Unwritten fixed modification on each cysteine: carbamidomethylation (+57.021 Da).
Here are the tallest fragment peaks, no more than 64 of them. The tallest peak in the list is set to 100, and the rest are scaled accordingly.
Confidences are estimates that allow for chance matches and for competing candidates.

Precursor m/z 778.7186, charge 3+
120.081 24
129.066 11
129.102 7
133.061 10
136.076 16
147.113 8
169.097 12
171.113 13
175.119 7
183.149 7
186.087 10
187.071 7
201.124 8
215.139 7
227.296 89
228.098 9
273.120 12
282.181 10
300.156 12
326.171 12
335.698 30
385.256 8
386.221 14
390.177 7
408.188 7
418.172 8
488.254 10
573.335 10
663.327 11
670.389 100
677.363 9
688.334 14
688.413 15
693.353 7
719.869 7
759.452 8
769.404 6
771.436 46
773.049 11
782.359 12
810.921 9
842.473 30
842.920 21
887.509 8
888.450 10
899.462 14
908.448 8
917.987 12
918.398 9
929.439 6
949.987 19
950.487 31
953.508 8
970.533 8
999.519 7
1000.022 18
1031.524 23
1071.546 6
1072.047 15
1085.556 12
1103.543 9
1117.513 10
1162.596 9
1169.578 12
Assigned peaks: 175.119 y1 +R | 385.256 y3 +PI | 573.335 y5 +TS | 670.389 y6 +P | 335.698 y6++ | 771.436 y7 +T | 386.221 y7++ | 842.473 y8 +A | 970.533 y9 +Q | 663.327 y12++ +FAD(na) | 719.869 y13++ +L | 769.404 y14++ +V | 842.920 y15++ +M(ox) | 899.462 y16++ +I | 949.987 y17++ +T | 1031.524 y18++ +Y | 1103.543 y20++ +GS | 129.066 b2 +GA | 186.087 b3 +G | 273.120 b4 +S | 953.508 y9-NH3 | 810.921 y15-CH4SO++ | 917.987 y17-CH4SO++ | 999.519 y18-CH4SO++ | 1071.546 y20-CH4SO++ | 418.172 b5-H2O | 773.049 precursor-NH3+++ | 215.139 int TI | 300.156 int TPT | 120.081 imm. F | 136.076 imm. Y | 950.487 y17++ isotope | 1072.047 y20-CH4SO++ isotope
ID: GAGSYTIM(ox)VLFADQATPTSPIR with a sodium ion in place of a proton (+21.982 Da); the site is not settled
Assignment confidence: high, 90%
Competing matches: none
Species: Homo sapiens; Measured neutral mass: 2333.134 Da

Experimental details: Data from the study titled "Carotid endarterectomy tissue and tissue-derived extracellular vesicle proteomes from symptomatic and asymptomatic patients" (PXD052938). Sample origin: Homo sapiens. Proteolytic enzyme: trypsin. Peptides were fragmented with HCD and the spectra were recorded on Orbitrap Exploris 480.